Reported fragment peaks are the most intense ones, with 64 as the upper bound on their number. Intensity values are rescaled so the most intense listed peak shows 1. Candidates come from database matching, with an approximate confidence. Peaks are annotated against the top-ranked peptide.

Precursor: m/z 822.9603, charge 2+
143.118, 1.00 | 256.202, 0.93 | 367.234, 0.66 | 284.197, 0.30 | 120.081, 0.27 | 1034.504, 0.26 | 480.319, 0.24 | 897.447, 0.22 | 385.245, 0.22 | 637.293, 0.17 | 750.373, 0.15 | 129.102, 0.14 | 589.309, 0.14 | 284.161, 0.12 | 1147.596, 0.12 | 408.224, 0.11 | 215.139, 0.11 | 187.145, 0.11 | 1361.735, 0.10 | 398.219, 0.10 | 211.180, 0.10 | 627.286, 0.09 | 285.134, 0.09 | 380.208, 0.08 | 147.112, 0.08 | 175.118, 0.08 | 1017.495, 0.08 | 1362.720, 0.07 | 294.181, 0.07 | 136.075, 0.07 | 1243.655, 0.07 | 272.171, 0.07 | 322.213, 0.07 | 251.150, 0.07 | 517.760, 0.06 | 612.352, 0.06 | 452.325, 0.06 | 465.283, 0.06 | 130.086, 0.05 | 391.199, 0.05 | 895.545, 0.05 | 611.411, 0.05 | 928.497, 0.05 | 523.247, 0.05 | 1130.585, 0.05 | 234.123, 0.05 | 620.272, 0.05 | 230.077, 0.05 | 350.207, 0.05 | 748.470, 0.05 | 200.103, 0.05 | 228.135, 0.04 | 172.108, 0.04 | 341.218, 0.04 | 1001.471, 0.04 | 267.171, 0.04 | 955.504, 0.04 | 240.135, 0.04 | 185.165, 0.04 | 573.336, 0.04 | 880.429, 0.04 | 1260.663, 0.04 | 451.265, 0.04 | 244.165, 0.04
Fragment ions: 143.118 = a1+; 256.202 = a2+; 367.234 = b3-H2O+; 284.197 = b2+; 120.081 = immonium F; 1034.504 = y8+; 480.319 = b4-H2O+; 897.447 = y7+; 385.245 = b3+; 637.293 = y5+; 750.373 = y6+; 129.102 = y1-H2O+; 1147.596 = y9+; 408.224 = y3+; 215.139 = internal LT; 187.145 = internal LT-CO; 1361.735 = y11+; 398.219 = internal IHF; 285.134 = internal HF; 147.112 = y1+; 294.181 = y2+; 1243.655 = y10-NH3+; 251.150 = internal IH; 517.760 = y8++; 465.283 = internal TIIH; 130.086 = y1-NH3+; 391.199 = y3-NH3+; 895.545 = b7+; 611.411 = b5+; 523.247 = y4+; 620.272 = y5-NH3+; 230.077 = internal ND; 748.470 = b6+; 228.135 = internal IN; 880.429 = y7-NH3+; 1260.663 = y10+
Proposed peptide: (cam)-LLTIIHFINDNFK - favoured, 70%

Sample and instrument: Runs compare knockout and wild-type samples across two acquisition batches. The later batch pairs liver and lung samples from individual knockout and wild-type animals; the earlier batch splits samples into H and L groups. Experimental condition: genotype: wild type. Digestion of the proteins employed trypsin. Fragmentation was carried out by HCD.